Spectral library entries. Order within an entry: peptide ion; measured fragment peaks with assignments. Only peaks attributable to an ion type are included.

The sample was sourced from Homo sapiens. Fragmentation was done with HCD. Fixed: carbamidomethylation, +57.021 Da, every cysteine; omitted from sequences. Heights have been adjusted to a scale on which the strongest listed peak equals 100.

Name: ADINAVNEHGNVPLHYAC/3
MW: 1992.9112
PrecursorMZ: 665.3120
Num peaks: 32
159.077 18 a2+
179.048 54 y1+
187.072 33 b2+
250.084 12 y2+
272.160 4 a3+
285.155 13 internal NAV
299.172 14 internal INA
300.155 9 b3+
343.162 7 internal DIN
348.202 15 internal PLH
413.148 23 y3+
414.199 13 b4+
485.236 7 b5+
511.265 7 internal PLHY
550.208 36 y4+
567.275 5 b6-NH3+
582.300 21 internal PLHYA
584.273 5 y10++
663.289 4 y5+
705.808 30 y12++
755.351 27 y13++
755.852 32 y13++ 13C
760.343 100 y6+
790.862 24 y14++
791.366 35 y14++ 13C
839.377 23 y15-NH3++
847.889 40 y15++
848.383 61 y15++ 13C
904.432 7 y16++
1030.469 27 y9+
1167.540 18 y10+
1410.625 8 y12+
Assignment confidence: high

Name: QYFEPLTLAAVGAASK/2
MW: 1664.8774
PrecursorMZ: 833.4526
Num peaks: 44
120.081 57 Imm-F
129.103 7 y1-H2O+
130.087 6 y1-NH3+
136.076 18 Imm-Y
147.113 9 y1+
183.149 12 internal PL-CO
197.128 2 internal LT-H2O
211.144 7 internal PL
215.138 2 internal LT
234.144 11 y2+
249.125 4 internal FE-CO
264.134 46 a2+
274.119 23 b2-H2O+
275.101 5 b2-NH3+
277.118 25 internal FE
283.143 3 internal YF-CO
292.129 31 b2+
294.181 8 internal PLT-H2O
305.181 10 y3+
311.138 3 internal YF
312.191 9 internal PLT
374.170 5 internal FEP
376.220 5 y4+
421.187 13 b3-H2O+
422.170 21 b3-NH3+
433.241 25 y5+
439.197 29 b3+
496.313 2 internal PLTLA
532.311 15 y6+
540.826 7 y12-H2O++
549.831 10 y12++
550.230 25 b4-H2O+
567.349 10 internal PLTLAA
568.241 8 b4+
603.348 18 y7+
674.383 26 y8+
787.468 16 y9+
824.441 26 p-H2O++
824.936 33 p-NH3++
888.514 29 y10+
1001.600 5 y11+
1098.652 100 y12+
1227.692 18 y13+
1374.770 21 y14+
Assignment confidence: fairly high

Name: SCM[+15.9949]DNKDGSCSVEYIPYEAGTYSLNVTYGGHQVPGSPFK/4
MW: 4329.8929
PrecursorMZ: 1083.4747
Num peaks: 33
390.166 28 internal PYE
391.235 17 y3+
461.202 19 internal PYEA
614.331 6 y6-H2O+
619.274 6 internal PYEAGT
632.341 91 y6+
731.412 10 y7+
743.760 6 b13++
794.408 6 y15++
857.084 32 y24+++
859.474 7 y8+
894.459 11 y17++
975.992 12 y18++
996.525 6 y9+
1026.509 8 y19++
1053.548 6 y10+
1055.028 26 y20++
1081.539 6 y21-H2O++
1090.542 24 y21++
1110.574 23 y11+
1136.536 18 y31+++
1146.549 7 y22-NH3++
1155.067 20 y22++
1236.606 9 y23++
1273.638 17 y12+
1276.131 12 y24-H2O++
1285.133 100 y24++
1374.684 35 y13+
1473.756 8 y14+
1587.798 15 y15+
1700.864 5 y16+
1787.909 13 y17+
1950.982 5 y18+
Assignment confidence: fairly high

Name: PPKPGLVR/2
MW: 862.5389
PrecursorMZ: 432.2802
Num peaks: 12
112.089 3 Imm-R-NH3
175.122 25 y1+
177.106 2 b2-H2O+
268.169 3 internal PGL
323.214 3 b3+
367.239 3 internal PGLV
383.754 11 y7++
387.277 6 y3+
444.300 3 y4+
541.353 100 y5+
669.452 14 y6+
766.503 49 y7+
Assignment confidence: high

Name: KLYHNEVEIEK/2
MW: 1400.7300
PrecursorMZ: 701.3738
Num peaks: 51
101.108 8 a1+
102.055 6 Imm-E
110.072 13 Imm-H
129.102 100 y1-H2O+
130.086 33 y1-NH3+
136.076 5 Imm-Y
147.113 70 y1+
215.140 2 internal EI-CO
224.175 5 b2-H2O+
225.160 2 b2-NH3+
242.186 8 b2+
243.134 5 internal EI
244.093 7 internal NE
252.109 2 internal HN
258.145 37 y2-H2O+
273.135 2 internal YH-CO
276.155 31 y2+
301.129 17 internal YH
343.162 2 internal NEV
377.256 3 a3+
387.240 7 b3-H2O+
389.238 20 y3+
405.246 10 b3+
414.213 3 internal LYH
442.737 5 b7++
480.219 2 internal HNEV
499.251 19 y8++
500.267 5 y4-H2O+
507.256 23 b8++
518.282 10 y4+
524.300 2 b4-H2O+
542.307 12 b4+
563.798 6 b9++
580.783 32 y9++
617.348 9 y5+
628.320 6 b10++
637.324 16 y10++
656.346 5 b5+
692.374 7 p-H2O++
746.390 6 y6+
785.396 7 b6+
860.433 22 y7+
884.471 9 b7+
996.484 3 b8-NH3+
997.493 25 y8+
1013.506 26 b8+
1142.543 2 y9-H2O+
1160.557 30 y9+
1255.623 16 b10+
1256.604 12 y10-NH3+
1273.637 8 y10+
Assignment confidence: high

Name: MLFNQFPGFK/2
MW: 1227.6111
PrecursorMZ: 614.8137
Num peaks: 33
86.097 34 Imm-L/I
87.056 2 Imm-N
101.071 9 Imm-Q
104.053 22 Imm-M
120.081 46 Imm-F
129.102 6 y1-H2O+
130.086 7 y1-NH3+
147.113 9 y1+
155.081 7 internal PG
177.103 1 internal GF-CO
205.097 2 internal GF
217.137 100 a2+
233.165 6 internal LF-CO
243.109 5 internal NQ
245.131 32 b2+
261.159 2 internal LF
262.118 7 internal FN
294.181 1 y2+
302.149 7 internal FPG
351.202 5 y3+
390.177 7 internal FNQ
392.198 3 b3+
430.245 3 y4-H2O+
448.255 62 y4+
537.243 2 internal FNQF
595.324 14 y5+
706.362 5 y6-NH3+
723.383 7 y6+
820.393 4 y7-NH3+
837.425 19 y7+
967.461 1 y8-NH3+
984.493 29 y8+
1097.568 4 y9+
Assignment confidence: high